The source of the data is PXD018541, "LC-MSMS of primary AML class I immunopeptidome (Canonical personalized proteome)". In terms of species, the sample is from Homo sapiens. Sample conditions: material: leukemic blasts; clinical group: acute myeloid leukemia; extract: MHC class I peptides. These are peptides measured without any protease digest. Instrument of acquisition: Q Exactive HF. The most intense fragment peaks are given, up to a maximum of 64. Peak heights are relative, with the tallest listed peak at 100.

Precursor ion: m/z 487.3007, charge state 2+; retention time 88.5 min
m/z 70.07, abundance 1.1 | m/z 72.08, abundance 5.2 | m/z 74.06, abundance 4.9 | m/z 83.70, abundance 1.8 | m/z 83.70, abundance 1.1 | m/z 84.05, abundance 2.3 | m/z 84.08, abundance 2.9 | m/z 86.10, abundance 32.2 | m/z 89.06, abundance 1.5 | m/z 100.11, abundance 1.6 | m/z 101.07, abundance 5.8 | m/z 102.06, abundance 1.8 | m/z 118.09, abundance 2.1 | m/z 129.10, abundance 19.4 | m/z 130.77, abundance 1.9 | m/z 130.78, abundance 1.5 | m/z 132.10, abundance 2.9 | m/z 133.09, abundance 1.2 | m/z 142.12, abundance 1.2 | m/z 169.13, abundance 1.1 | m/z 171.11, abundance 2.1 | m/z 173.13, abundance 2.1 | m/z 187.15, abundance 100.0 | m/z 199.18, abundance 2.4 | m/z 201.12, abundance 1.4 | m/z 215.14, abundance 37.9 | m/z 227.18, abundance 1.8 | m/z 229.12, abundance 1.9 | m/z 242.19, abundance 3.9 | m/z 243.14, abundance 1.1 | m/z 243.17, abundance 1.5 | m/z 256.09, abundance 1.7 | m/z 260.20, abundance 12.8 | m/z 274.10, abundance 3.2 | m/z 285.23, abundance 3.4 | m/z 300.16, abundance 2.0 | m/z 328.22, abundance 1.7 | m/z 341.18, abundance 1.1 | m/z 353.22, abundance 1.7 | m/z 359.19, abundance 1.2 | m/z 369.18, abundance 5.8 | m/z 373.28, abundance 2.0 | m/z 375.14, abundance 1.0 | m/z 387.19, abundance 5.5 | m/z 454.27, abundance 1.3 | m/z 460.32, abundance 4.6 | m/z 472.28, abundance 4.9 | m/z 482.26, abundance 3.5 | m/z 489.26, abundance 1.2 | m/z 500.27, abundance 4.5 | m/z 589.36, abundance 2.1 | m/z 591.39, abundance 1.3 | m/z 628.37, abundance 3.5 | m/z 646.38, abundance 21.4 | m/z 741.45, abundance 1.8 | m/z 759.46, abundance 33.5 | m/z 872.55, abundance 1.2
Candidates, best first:
1) TLLGESLKL (near certain, 99%)
Modifications: none; Elemental formula: C44H80N10O14; Calculated monoisotopic mass: 972.5855 Da; Mass error: +1.3 ppm; Explained intensity: 79%; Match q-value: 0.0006; Organism: Homo sapiens; Neutral mass: 972.587 Da
Peak identities: 132.10 [y1] | 260.20 [y2] | 373.28 [y3] | 460.32 [y4] | 589.36 [y5] | 646.38 [y6] | 759.46 [y7] | 872.55 [y8] | 215.14 [b2] | 328.22 [b3] | 242.19 [y2-H2O] | 243.17 [y2-NH3] | 628.37 [y6-H2O] | 741.45 [y7-H2O] | 74.06 [a1] | 187.15 [a2] | 171.11 [int LG] | 173.13 [int SL-CO] | 199.18 [int LL-CO] | 201.12 [int SL] | 227.18 [int LL] | 256.09 [int GES-H2O] | 274.10 [int GES] | 300.16 [int LGE] | 387.19 [int LGES] | 84.05 [E-H2O immonium] | 84.08 [K-NH3 immonium] | 86.10 [L/I immonium] | 102.06 [E immonium]